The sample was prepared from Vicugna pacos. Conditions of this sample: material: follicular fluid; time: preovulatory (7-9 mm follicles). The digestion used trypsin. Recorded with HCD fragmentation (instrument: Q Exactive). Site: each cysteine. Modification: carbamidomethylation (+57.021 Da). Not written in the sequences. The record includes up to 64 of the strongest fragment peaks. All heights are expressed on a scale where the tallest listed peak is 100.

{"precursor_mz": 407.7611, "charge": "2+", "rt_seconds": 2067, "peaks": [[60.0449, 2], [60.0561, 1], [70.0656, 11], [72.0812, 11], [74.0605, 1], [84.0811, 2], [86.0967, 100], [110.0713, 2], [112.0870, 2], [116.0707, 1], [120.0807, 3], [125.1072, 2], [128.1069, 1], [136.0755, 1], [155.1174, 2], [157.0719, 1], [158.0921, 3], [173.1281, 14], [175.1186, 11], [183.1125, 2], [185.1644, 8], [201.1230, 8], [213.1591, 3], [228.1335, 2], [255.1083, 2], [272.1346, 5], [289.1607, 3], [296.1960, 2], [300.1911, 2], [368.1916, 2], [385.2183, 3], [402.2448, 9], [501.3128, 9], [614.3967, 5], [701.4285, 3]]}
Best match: LSLVLNR
ID confidence: 0.99
Chemical formula: C36H67N11O10
Theoretical neutral mass: 813.5072 Da
Backbone bonds with an ion: 6 of 6
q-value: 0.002
Precursor neutral mass: 813.508 Da
Cleavage: one end was not made by the enzyme
Stretches of unproven order: none
Assigned peaks: 60.0449 is imm. S, 72.0812 is imm. V, 86.0967 is imm. L/I, 112.0870 is imm. R-NH3, 158.0921 is y1-NH3, 173.1281 is a2, 175.1186 is y1, 183.1125 is b2-H2O, 185.1644 is LV-CO internal, 201.1230 is b2, 213.1591 is LV internal, 228.1335 is LN internal, 272.1346 is y2-NH3, 289.1607 is y2, 296.1960 is b3-H2O, 300.1911 is SLV internal, 385.2183 is y3-NH3, 402.2448 is y3, 501.3128 is y4, 614.3967 is y5, 701.4285 is y6